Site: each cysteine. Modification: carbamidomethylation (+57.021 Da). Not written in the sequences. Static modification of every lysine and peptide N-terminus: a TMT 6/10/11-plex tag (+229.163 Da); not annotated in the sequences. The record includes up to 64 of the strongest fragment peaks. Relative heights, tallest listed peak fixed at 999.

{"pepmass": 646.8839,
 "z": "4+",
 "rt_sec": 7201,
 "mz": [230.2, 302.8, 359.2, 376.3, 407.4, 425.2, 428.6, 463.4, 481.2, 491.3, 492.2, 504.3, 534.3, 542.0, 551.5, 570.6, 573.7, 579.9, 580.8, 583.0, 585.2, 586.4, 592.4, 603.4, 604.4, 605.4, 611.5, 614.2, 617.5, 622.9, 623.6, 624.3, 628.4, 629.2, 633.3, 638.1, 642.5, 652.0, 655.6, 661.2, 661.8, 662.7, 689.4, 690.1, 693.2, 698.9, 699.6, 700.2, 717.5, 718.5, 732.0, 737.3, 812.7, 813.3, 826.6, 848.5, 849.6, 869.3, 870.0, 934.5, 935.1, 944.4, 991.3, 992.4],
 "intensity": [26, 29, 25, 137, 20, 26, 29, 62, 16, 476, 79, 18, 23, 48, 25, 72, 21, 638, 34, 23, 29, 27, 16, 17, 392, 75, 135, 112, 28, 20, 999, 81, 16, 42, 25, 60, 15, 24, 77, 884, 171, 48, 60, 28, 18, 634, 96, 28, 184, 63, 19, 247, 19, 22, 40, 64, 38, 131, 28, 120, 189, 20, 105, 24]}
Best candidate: IAHFDLKPENIMLLDK
Certainty: very high
PTMs: only the fixed ones
Theoretical neutral mass: 2583.5067 Da
Precursor mass error: -0.1 ppm
Explained intensity: 74%
Bonds covered: 6 of 15
Peak assignments:
ion	m/z
y1	376.3
y2	491.3
y2 iso1	492.2
b3	551.5
b11^3	579.9
y3	604.4
y3 iso1	605.4
b12^3	623.6
b13^3	661.2
b14^3	698.9
y4-H2O	699.6
y4	717.5
y4 iso1	718.5
b15^3	737.3
y5	848.5
y5 iso1	849.6
b11^2	869.3
b12^2	934.5
b13^2	991.3

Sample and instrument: Sample source (organism): Homo sapiens. Sample details: fraction: 2. Enzyme used for proteolysis: trypsin. Acquired on Orbitrap Fusion Lumos with CID. Expect fragment mass errors of up to 0.5 m/z.